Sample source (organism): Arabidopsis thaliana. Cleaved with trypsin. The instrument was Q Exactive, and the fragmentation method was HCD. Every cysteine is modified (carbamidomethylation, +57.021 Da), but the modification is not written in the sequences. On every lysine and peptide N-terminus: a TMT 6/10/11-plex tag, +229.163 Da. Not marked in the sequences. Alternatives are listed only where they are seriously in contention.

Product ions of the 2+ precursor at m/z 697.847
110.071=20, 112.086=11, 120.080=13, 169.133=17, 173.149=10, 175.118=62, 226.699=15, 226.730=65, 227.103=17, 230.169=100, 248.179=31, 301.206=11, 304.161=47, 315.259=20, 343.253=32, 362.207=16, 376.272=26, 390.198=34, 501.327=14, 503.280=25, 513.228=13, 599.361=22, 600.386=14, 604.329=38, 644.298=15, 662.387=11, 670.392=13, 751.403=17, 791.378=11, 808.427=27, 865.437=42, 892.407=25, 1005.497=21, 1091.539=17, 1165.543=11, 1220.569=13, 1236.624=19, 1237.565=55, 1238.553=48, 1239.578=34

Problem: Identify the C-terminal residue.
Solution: R = arginine.

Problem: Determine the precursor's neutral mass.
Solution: Result 1393.679 Da; calc: (m/z − 1.00728) × 2.

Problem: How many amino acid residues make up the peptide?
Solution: It has 10 residues.

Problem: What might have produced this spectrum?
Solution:
  CLTFGGPEER (prob. 0.99)

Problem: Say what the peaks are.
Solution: 175.118 y1 | 304.161 y2 | 644.298 y6 | 791.378 y7 | 892.407 y8 | 1005.497 y9 | 390.198 b1 | 503.280 b2 | 604.329 b3 | 751.403 b4 | 808.427 b5 | 865.437 b6 | 1091.539 b8 | 1220.569 b9 | 513.228 y4-NH3 | 362.207 a1 | 227.103 int PE | 112.086 R-NH3 immonium | 120.080 F immonium | 230.169 tag ion

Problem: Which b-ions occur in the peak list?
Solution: b1, b2, b3, b4, b5, b6, b8 and b9.

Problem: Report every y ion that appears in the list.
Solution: y1, y2, y6, y7, y8 and y9.

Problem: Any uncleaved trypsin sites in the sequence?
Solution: No missed sites.

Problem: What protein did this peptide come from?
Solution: Pumilio homolog 1 (APUM1, Q9ZW07), residues 868 to 877; number of other genes with the same peptide: 15.